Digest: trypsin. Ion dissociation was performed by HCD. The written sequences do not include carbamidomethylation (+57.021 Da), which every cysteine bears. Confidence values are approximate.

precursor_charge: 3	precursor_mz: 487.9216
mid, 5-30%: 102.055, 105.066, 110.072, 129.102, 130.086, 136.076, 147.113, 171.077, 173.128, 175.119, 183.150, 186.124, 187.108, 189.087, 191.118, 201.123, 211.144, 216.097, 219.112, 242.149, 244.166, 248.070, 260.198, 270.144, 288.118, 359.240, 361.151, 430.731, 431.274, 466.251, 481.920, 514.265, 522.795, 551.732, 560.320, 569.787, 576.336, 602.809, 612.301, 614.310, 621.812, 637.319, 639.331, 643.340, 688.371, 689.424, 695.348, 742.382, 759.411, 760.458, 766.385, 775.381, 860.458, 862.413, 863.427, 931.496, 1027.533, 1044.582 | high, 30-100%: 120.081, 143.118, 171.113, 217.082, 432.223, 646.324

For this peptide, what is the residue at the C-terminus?
K = lysine.

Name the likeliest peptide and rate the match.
{"AVSCLATAQEGARK": 0.99}

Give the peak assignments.
imm. E (102.055); y1-H2O+ (129.102); y1-NH3+ (130.086); a2+ (143.118); y1+ (147.113); b2+ (171.113); VS internal (187.108); SC internal (248.070); SCL internal (361.151); y8++ (430.731); y4+ (431.274); y9++ (466.251); p-H2O+++ (481.920); y10++ (522.795); y5+ (560.320); y11++ (602.809); y12-H2O++ (637.319); y12++ (646.324); y6+ (688.371); y7-NH3+ (742.382); y7+ (759.411); y8+ (860.458); y9+ (931.496); y10+ (1044.582)